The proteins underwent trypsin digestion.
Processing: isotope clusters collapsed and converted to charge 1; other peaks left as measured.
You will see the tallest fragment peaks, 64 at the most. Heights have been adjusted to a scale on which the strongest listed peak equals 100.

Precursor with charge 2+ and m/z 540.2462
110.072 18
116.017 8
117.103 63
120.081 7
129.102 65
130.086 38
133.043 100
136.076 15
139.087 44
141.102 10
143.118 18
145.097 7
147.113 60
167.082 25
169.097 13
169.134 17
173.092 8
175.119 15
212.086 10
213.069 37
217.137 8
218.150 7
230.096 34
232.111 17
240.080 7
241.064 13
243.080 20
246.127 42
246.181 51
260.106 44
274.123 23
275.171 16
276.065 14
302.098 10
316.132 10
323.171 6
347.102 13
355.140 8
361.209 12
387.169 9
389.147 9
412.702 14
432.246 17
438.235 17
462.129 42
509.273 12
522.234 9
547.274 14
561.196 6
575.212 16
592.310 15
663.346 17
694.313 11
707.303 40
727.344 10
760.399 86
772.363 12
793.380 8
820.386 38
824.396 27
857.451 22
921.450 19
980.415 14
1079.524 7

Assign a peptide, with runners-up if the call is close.
VC(cam)LC(cam)DADVK
Confidence in the match: very high

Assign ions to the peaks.
y(1)-H2O (129.102), y(1)-NH3 (130.086), immonium C(cam) (133.043), y(1) (147.113), a(2) (232.111), y(2) (246.181), b(2) (260.106), int. DAD (302.098), int. C(cam)DA (347.102), y(3) (361.209), int. LC(cam)D (389.147), y(4) (432.246), int. C(cam)DAD (462.129), y(5) (547.274), y(6) (707.303), y(7) (820.386), y(8) (980.415)